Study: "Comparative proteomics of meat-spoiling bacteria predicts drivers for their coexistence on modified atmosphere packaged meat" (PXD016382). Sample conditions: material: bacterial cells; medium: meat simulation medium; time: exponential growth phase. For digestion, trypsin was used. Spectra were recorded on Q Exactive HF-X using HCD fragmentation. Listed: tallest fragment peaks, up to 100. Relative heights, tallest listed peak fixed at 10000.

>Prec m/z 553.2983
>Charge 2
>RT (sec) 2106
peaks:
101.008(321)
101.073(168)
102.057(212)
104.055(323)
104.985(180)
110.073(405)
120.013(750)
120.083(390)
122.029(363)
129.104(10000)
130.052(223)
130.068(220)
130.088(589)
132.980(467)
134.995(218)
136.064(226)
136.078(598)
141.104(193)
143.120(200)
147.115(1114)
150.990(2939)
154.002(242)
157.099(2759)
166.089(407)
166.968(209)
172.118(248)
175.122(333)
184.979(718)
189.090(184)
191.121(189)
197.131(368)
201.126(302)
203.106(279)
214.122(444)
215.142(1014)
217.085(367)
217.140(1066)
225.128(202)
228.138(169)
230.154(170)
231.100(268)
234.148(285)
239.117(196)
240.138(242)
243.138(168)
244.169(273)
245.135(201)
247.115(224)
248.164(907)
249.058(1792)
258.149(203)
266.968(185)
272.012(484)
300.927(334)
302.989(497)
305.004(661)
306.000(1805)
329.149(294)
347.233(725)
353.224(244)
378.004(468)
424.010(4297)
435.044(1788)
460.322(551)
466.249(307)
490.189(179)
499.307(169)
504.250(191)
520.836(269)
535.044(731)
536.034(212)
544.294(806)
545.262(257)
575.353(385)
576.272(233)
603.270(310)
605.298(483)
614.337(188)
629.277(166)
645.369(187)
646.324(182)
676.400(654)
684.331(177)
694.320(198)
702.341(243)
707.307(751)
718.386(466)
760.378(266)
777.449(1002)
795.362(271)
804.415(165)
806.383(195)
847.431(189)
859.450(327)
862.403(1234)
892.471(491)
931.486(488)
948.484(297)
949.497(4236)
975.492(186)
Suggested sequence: GVGDTTDIVTK 0.99
Modified residues: none
Molecular formula: C46H80N12O19
Monoisotopic mass: 1104.5663 Da
Mass error: +14.3 ppm
Taxon: Brochothrix thermosphacta
Residues whose order the peaks leave open: G1-V2
Explained peaks: y1 (147.115) | y2 (248.164) | y3 (347.233) | y4 (460.322) | y5 (575.353) | y6 (676.400) | y7 (777.449) | y8 (892.471) | y9 (949.497) | b2 (157.099) | b3 (214.122) | b4 (329.149) | y1-NH3 (130.088) | y2-H2O (230.154) | y9-H2O (931.486) | y9-H2O 2+ (466.249) | a2 (129.104) | p-H2O 2+ (544.294)
Apparently also in the isolation window: GVTELTAEER/2 at m/z 552.79, with y1 (175.122) | b3 (258.149) | y4 (504.250) | y5 (605.298) | y6 (718.386) | y7 (847.431)